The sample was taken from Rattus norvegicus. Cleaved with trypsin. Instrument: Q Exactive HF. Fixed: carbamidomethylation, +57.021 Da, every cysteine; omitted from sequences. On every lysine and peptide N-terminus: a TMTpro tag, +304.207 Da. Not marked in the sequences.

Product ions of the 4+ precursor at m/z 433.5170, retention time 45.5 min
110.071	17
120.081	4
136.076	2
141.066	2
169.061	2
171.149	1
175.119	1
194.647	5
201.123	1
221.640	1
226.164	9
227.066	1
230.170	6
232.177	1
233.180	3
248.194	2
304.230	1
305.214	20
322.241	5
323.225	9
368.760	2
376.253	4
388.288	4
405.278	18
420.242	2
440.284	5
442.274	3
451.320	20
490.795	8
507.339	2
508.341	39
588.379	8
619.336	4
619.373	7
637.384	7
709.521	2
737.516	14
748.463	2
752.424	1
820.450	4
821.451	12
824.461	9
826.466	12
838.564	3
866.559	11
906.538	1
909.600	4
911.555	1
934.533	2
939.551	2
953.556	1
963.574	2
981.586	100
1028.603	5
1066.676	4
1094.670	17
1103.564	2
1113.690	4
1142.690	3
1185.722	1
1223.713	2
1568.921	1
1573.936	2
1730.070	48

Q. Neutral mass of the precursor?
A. Multiplying (m/z − 1.00728) by 4 gives a neutral mass of 1730.039 Da.

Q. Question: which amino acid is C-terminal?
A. K (lysine).

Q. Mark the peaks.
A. 451.320 is y1 +K | 226.164 is y1²⁺ | 508.341 is y2 +G | 637.384 is y3 +E | 737.516 is b1 +K | 866.559 is b2 +E | 981.586 is b3 +D | 1094.670 is b4 +L | 1223.713 is b5 +E | 619.373 is y3-H2O | 963.574 is b3-H2O | 709.521 is a1 | 838.564 is a2 | 1066.676 is a4 | 305.214 is whole tag

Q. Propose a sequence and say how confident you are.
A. KEDLEGK
Confidence in the match: confident, 99%

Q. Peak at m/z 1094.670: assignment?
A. m/z 1094.670, ion b4, the first 4 residues (KEDL), charge 1+.

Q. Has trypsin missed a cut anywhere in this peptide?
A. Yes; the enzyme missed 1, after K1.

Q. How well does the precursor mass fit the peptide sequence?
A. Error in ppm: -0.4 (calculated m/z 433.5172).

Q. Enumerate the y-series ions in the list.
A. y1, y2 and y3.